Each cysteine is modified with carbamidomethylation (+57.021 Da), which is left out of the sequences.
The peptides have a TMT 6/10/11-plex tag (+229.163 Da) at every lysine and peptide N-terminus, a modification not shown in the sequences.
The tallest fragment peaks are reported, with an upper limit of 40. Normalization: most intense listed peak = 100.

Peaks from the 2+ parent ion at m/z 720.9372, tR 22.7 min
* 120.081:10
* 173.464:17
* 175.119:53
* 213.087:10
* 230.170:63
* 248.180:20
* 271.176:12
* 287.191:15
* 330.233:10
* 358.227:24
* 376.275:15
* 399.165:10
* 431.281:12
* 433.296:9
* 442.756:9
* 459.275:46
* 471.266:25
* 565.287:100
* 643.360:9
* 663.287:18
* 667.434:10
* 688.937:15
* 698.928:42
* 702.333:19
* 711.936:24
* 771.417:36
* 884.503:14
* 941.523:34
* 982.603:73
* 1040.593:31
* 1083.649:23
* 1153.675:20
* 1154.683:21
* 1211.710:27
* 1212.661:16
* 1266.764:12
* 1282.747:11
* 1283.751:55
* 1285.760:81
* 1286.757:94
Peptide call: GATPSQIGVILR
ID confidence: 99%
Mods: only the fixed ones
Molecular formula: C61[13C]4H114N17[15N]O18
Monoisotopic mass: 1439.8663 Da
Precursor error: -4.5 ppm
Explained intensity: 46%
Bonds covered: 10 of 11
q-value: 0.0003
Source protein: 40S ribosomal protein S13-like protein (CTHT_0003530, G0RZM9)
Location: 44-55
Protein's organism: Chaetomium thermophilum
Residues the ladder does not order: P4-S5
Peak assignments: {"y1": 175.119, "intact tag": 230.170, "y2-NH3": 271.176, "b1": 287.191, "a2": 330.233, "b2": 358.227, "a3": 431.281, "b3": 459.275, "b5": 643.360, "precursor-H2O++": 711.936, "b6": 771.417, "b7": 884.503, "b8": 941.523, "y9": 982.603, "b9": 1040.593, "y10": 1083.649, "b10": 1153.675, "y11": 1154.683, "b11": 1266.764}

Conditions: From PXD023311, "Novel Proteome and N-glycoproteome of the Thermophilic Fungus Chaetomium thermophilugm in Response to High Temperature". Sample source (organism): Thermochaetoides thermophila. The sample: strain: CGMCC 3.17990; material: mycelium; medium: CCM medium; time: 3 days growth; temperature: 30, 50 and 55 °C mixed in one TMT set; fraction: 8. The protease used was trypsin. For these measurements the instrument was Q Exactive Plus and fragmentation was done by HCD.